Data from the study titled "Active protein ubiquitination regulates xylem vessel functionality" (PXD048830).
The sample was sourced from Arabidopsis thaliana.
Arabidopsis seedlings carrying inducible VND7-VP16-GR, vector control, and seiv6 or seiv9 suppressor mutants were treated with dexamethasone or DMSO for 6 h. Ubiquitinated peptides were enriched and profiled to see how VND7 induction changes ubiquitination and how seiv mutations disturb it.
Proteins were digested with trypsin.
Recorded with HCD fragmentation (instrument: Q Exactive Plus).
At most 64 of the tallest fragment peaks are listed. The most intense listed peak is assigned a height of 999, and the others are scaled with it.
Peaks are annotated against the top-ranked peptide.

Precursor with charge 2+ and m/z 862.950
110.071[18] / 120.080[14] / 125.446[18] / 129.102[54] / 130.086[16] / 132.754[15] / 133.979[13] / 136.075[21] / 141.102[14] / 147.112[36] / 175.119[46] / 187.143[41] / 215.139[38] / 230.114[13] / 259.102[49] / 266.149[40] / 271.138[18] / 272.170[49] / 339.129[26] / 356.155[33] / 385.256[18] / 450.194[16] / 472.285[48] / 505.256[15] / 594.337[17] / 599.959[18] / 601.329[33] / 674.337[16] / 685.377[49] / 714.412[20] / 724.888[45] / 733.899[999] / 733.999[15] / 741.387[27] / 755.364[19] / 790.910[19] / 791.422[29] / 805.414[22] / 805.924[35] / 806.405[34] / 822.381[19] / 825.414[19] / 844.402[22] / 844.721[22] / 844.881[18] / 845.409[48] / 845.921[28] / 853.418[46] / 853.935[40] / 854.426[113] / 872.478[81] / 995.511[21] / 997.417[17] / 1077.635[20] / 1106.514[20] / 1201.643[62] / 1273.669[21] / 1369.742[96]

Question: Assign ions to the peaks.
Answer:
175.119	y1+
272.170	y2+
385.256	y3+
472.285	y4+
601.329	y5+
714.412	y6+
872.478	y8+
1201.643	y10+
1369.742	y12+
685.377	y12++
733.899	y13++
790.910	y14++
259.102	b3+
356.155	b4+
853.418	b8+
724.888	y13-H2O++
339.129	b4-NH3+
825.414	a8+
853.935	prec-H2O++
854.426	prec-NH3++
266.149	int PPA

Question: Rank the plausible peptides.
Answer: SGNPPASK(+114.04)SAIESLPR 99%

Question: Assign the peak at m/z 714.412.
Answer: m/z 714.412, ion y6+, the last 6 residues (IESLPR), charge 1+.

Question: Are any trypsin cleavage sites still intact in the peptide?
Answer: No.